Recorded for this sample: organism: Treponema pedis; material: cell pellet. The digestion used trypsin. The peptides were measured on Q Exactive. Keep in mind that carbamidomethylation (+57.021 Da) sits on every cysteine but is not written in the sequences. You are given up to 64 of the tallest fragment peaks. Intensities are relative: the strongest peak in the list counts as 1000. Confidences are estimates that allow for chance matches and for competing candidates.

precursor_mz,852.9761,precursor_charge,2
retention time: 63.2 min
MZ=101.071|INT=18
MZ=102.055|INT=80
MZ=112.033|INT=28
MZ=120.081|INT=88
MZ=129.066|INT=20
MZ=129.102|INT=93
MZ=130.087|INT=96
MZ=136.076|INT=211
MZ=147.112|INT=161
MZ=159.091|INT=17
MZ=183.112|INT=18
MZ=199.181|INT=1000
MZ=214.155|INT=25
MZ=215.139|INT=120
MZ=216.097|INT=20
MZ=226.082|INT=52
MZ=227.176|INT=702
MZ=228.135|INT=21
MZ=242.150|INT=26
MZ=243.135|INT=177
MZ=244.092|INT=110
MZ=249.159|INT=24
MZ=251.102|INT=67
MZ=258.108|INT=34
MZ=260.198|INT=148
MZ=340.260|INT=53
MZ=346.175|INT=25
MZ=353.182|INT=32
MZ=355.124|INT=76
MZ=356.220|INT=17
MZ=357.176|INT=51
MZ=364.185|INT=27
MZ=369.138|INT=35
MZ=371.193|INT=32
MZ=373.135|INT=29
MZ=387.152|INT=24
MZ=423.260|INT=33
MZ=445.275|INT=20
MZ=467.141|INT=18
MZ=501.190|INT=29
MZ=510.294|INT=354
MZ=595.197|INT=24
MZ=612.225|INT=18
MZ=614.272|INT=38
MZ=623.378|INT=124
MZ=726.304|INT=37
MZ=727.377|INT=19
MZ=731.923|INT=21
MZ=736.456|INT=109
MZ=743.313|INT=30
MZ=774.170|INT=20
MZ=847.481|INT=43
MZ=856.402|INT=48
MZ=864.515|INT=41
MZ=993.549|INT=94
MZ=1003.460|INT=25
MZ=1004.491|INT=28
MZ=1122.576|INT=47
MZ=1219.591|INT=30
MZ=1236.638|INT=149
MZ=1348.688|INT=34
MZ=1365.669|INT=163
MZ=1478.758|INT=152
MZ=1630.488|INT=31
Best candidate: IIIENEEQLISYLK (99%)
Formula: C78H129N17O25 | Theoretical neutral mass: 1703.9346 Da | Mass error: +1.8 ppm | Bonds covered: 11 of 13 | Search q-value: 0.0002 | Protein: DbpA RNA-binding protein (TPE_1195, S5ZU45) | Observed mass: 1703.938 Da
Identified fragments:
| m/z | ion |
|---|---|
| 199.181 | a2 |
| 227.176 | b2 |
| 510.294 | y4 |
| 136.076 | Y immonium |
| 243.135 | IE internal |
| 1365.669 | y11 |
| 147.112 | y1 |
| 1478.758 | y12 |
| 1236.638 | y10 |
| 260.198 | y2 |
| 623.378 | y5 |
| 215.139 | IE-CO internal |
| 244.092 | EN internal |
| 736.456 | y6 |
| 130.087 | y1-NH3 |
| 993.549 | y8 |
| 129.102 | y1-H2O |
| 102.055 | E immonium |
| 355.124 | ENE-H2O internal |
| 251.102 | SY internal |
| 340.260 | b3 |
| 226.082 | EN-H2O internal |
| 357.176 | IEN internal |
| 847.481 | y7-NH3 |
| 864.515 | y7 |
| 369.138 | EEQ-H2O internal |
| 1348.688 | y11-NH3 |
| 258.108 | EQ internal |
| 423.260 | y3 |
| 353.182 | EQL-H2O internal |
| 371.193 | EQL internal |
| 373.135 | ENE internal |
| 501.190 | NEEQ internal |
| 364.185 | ISY internal |
| 242.150 | QL internal |
| 214.155 | QL-CO internal |
| 346.175 | ISY-H2O internal |
| 387.152 | EEQ internal |
| 216.097 | EN-CO internal |
| 101.071 | Q immonium |
| 356.220 | IIE internal |